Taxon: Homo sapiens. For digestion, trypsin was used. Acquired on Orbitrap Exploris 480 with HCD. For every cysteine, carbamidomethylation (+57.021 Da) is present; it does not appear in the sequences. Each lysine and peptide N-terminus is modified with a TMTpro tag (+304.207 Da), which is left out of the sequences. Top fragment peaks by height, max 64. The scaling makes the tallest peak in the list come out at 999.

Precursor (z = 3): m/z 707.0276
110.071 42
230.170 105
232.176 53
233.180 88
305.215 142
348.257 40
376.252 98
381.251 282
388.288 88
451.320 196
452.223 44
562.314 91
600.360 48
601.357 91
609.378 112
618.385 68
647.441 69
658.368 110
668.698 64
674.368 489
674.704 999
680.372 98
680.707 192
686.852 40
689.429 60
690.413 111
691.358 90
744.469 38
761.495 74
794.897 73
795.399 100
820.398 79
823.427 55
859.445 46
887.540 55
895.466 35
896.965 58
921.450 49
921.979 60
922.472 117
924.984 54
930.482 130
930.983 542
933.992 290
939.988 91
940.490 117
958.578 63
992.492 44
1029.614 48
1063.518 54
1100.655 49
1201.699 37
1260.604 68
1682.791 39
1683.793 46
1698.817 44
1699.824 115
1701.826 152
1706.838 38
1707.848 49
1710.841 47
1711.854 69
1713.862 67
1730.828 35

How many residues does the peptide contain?
The peptide is 15 residues long.

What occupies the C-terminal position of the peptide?
K, that is, lysine.

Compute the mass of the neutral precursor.
The value is 2118.061 Da, the product of (m/z − 1.00728) and 3.

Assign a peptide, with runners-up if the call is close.
  AGEEETAAAGS[+79.9663]PGRK	99%

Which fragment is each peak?
305.215 → whole tag
348.257 → a1
376.252 → b1
381.251 → y4^2
451.320 → y1
562.314 → b3
601.357 → y10-H3PO4^2
674.368 → precursor-H3PO4^3
674.704 → precursor-H3PO4^3 iso1
691.358 → b4
744.469 → y4-NH3
761.495 → y4
820.398 → b5
823.427 → y14-H3PO4^2
887.540 → y6-H3PO4
921.450 → b6
958.578 → y7-H3PO4
992.492 → b7
1029.614 → y8-H3PO4
1063.518 → b8
1100.655 → y9-H3PO4
1201.699 → y10-H3PO4
1260.604 → b11-H3PO4

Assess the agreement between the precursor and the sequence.
The error is +0.3 ppm relative to the theoretical m/z of 707.0274.